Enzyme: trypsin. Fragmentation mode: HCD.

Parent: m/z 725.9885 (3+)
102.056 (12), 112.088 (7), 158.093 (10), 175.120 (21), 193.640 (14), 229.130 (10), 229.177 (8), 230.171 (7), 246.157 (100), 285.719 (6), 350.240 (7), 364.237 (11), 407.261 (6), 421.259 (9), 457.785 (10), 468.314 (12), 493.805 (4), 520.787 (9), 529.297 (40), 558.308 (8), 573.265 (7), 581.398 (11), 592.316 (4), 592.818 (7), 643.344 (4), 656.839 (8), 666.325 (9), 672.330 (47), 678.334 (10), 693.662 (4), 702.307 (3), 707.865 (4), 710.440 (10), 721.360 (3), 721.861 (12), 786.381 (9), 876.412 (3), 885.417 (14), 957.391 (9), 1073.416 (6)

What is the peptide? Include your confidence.
[+229.1629]-RVIENTDGS[+79.9663]EEEM[+15.9949]DAR, almost certain, 98%

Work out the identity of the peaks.
102.056	imm(E)
112.088	imm(R-NH3)
158.093	y(1)-NH3
175.120	y(1)
193.640	b(1)++
229.130	y(2)-NH3
230.171	intact tag
246.157	y(2)
364.237	b(4)++
421.259	b(5)++
468.314	b(2)-NH3
520.787	b(7)-NH3++
529.297	b(7)++
573.265	y(5)-CH4SO
581.398	b(3)-NH3
592.316	b(9)-H3PO4++
656.839	b(10)-H3PO4++
702.307	y(6)-CH4SO
710.440	b(4)-NH3
721.360	b(11)-H3PO4++
957.391	b(14)-NH3++